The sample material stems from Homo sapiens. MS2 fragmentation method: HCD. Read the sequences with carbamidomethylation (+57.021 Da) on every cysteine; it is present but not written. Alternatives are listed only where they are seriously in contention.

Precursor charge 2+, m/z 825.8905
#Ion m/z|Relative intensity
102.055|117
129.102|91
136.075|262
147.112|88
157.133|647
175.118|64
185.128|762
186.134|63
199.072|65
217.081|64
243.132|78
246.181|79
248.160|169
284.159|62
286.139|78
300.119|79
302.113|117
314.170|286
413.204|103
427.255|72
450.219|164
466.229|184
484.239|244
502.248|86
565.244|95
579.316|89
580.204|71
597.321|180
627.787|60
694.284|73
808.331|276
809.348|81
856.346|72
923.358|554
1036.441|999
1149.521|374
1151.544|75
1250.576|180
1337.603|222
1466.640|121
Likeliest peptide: ALESTILDNEDSDTK
Confidence: 0.99
Modifications: none
Molecular formula: C67H111N17O31
Monoisotopic mass: 1649.7632 Da
Precursor mass error: +2.0 ppm
Explained intensity: 79%
Taxon: Homo sapiens
Residues whose order the peaks leave open: A1-L2, S12-D13
Fragment annotation:
102.06 imm E
129.10 y1-H2O+
147.11 y1+
157.13 a2+
185.13 b2+
199.07 internal-ES-H2O
217.08 internal-ES
243.13 internal-LE
248.16 y2+
314.17 b3+
450.22 y4+
484.24 b5-H2O+
502.25 b5+
565.24 y5+
597.32 b6-H2O+
694.28 y6+
808.33 y7+
923.36 y8+
1036.44 y9+
1149.52 y10+
1250.58 y11+
1337.60 y12+
1466.64 y13+